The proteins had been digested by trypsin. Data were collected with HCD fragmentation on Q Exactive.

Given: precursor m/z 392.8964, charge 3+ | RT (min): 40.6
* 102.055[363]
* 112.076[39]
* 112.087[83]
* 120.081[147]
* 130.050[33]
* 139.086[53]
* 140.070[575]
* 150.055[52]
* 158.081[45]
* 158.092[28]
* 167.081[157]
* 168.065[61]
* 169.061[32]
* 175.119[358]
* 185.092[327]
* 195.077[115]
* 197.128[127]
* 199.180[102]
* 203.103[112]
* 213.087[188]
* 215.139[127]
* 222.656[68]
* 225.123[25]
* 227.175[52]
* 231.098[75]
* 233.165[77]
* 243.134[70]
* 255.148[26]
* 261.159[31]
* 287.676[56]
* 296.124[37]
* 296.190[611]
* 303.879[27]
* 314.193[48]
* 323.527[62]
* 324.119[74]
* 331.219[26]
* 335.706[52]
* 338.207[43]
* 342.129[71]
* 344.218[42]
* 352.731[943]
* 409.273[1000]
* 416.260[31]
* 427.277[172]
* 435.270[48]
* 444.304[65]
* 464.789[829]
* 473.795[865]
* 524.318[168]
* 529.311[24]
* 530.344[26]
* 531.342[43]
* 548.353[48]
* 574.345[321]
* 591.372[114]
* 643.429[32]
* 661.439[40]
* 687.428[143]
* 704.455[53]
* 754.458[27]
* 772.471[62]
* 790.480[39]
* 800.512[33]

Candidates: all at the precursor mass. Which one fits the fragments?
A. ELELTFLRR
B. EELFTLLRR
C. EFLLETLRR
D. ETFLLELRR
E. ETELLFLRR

Best fit: E
The matched b and y ions number 8 for A, 5 for B, 5 for C, 7 for D and 12 for E.

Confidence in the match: 99%
Fragment ions: 409.273 y6++, 352.731 y5++, 473.795 y7++, 464.789 y7-H2O++, 296.190 y4++, 102.055 a1+, 175.119 y1+, 574.345 y4-NH3+, 213.087 b2-H2O+, 427.277 y3-NH3+, 524.318 y8++, 120.081 immonium F, 687.428 y5-NH3+, 215.139 internal EL-CO, 591.372 y4+, 203.103 a2+, 199.180 internal LL-CO, 112.087 immonium R-NH3, 233.165 internal LF-CO, 231.098 b2+, 342.129 b3-H2O+, 243.134 internal EL, 222.656 y3++, 444.304 y3+, 287.676 y4-NH3++, 704.455 y5+, 227.175 internal LL, 314.193 y2-NH3+, 344.218 y5-NH3++, 800.512 y6-NH3+, 261.159 internal LF, 158.092 y1-NH3+, 530.344 internal LFLR, 331.219 y2+, 225.123 internal EL-H2O